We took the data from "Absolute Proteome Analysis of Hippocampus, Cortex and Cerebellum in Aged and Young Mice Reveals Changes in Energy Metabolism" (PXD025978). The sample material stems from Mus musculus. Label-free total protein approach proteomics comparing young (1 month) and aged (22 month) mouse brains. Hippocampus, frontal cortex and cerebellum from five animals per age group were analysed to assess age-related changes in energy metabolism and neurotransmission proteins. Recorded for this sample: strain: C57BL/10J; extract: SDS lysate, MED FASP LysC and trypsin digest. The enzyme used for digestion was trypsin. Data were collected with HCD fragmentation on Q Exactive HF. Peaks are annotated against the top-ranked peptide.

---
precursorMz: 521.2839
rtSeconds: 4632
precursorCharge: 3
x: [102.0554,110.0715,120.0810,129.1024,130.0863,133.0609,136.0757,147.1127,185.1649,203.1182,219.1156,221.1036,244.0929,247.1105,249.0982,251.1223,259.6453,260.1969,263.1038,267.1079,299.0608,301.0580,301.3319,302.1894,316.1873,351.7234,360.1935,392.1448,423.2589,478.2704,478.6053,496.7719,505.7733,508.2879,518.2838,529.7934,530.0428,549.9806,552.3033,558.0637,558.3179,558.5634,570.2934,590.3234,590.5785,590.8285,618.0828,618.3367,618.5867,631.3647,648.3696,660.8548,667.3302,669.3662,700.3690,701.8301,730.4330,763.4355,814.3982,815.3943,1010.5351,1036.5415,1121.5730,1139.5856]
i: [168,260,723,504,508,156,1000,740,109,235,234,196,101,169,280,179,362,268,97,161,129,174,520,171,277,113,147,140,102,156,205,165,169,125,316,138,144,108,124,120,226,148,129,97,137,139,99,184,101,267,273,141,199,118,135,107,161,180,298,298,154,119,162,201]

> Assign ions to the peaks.
136.0757 [Y immonium], 147.1127 [y1], 120.0810 [F immonium], 130.0863 [y1-NH3], 129.1024 [y1-H2O], 259.6453 [b4-H2O^2], 518.2838 [b4-H2O], 815.3943 [y6 13C], 814.3982 [y6], 249.0982 [b2-H2O], 316.1873 [b5-H2O^2], 648.3696 [y10^2], 260.1969 [y2], 631.3647 [b5-H2O], 110.0715 [H immonium], 478.6053 [y11^3 13C], 1139.5856 [b9], 667.3302 [y5], 505.7733 [b8^2], 102.0554 [a1], 496.7719 [b8-H2O^2], 1121.5730 [b9-H2O], 267.1079 [b2], 730.4330 [b6-H2O], 478.2704 [y11^3], 1010.5351 [b8], 392.1448 [internal FDE], 570.2934 [b9^2], 552.3033 [y4], 423.2589 [y3], 263.1038 [internal FD]

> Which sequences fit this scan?
Q[+0.9840]HLRLVFDEYLK
Estimated confidence: very strong